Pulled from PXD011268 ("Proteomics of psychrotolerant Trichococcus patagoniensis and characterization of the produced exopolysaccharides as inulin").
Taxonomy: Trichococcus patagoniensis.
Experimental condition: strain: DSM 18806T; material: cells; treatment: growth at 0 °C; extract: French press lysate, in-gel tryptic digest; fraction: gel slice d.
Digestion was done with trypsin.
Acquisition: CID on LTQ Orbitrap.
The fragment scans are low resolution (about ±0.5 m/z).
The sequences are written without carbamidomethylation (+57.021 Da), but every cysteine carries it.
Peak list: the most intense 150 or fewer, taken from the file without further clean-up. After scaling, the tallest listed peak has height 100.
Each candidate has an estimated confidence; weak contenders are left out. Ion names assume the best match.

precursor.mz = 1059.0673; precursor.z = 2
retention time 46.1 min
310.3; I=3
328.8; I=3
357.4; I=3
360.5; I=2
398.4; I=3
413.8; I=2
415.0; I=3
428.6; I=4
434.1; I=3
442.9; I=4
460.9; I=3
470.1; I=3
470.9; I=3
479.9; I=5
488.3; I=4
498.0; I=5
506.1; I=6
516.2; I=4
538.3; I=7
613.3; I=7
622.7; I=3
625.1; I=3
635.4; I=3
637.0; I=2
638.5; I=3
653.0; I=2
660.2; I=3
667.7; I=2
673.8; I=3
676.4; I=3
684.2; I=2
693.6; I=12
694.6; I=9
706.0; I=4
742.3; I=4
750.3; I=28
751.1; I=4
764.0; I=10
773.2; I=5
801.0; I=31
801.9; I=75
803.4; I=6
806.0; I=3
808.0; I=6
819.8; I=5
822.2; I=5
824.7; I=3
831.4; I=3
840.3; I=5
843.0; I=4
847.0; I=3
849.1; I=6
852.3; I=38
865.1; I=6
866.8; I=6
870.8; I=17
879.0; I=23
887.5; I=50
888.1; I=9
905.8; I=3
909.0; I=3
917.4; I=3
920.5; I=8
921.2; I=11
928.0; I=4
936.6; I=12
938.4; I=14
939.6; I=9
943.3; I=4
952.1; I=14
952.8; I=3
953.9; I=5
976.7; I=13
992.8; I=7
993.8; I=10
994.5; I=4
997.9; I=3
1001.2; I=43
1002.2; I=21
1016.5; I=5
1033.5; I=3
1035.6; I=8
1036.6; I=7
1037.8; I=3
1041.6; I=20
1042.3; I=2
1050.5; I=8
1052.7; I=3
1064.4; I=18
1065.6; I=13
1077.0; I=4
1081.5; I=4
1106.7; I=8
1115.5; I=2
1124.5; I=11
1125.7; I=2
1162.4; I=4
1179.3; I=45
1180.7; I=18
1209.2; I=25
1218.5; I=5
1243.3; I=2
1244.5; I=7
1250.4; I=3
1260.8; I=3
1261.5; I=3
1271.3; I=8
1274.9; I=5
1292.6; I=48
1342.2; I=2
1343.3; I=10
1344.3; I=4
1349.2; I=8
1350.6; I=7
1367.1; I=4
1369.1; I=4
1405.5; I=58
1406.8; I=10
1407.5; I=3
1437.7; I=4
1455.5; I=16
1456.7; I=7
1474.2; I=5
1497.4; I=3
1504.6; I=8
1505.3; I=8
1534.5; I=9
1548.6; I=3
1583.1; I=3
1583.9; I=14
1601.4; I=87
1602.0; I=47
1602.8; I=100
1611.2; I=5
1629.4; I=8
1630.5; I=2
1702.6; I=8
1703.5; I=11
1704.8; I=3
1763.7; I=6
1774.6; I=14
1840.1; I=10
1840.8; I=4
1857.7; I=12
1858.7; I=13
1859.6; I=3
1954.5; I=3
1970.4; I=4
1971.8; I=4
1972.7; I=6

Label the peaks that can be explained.
750.3: y6 | 1064.4: y9 +AKD | 1179.3: y10 +D | 1292.6: y11 +L | 1405.5: y12 +L | 1504.6: y13 +V | 1601.4: y14 +P | 801.9: y14^2 | 1702.6: y15 +T | 852.3: y15^2 | 887.5: y16^2 +A | 952.1: y17^2 +E | 1001.2: y18^2 +V | 415.0: b4 | 516.2: b5 +T | 613.3: b6 +P | 938.4: b9 +VLL | 1124.5: b11 +DA | 1857.7: b17 | 470.1: y4-H2O | 1162.4: y10-NH3 | 498.0: b5-H2O | 1035.6: b10-H2O | 1350.6: b13-NH3 | 1840.8: b17-NH3 | 920.5: b9-H2O or b17-H2O^2 | 751.1: y6 isotope | 939.6: b9 isotope | 1125.7: b11 isotope | 1858.7: b17 isotope

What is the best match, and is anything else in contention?
* DVEATPVLLDAKDFDEVLK [0.99]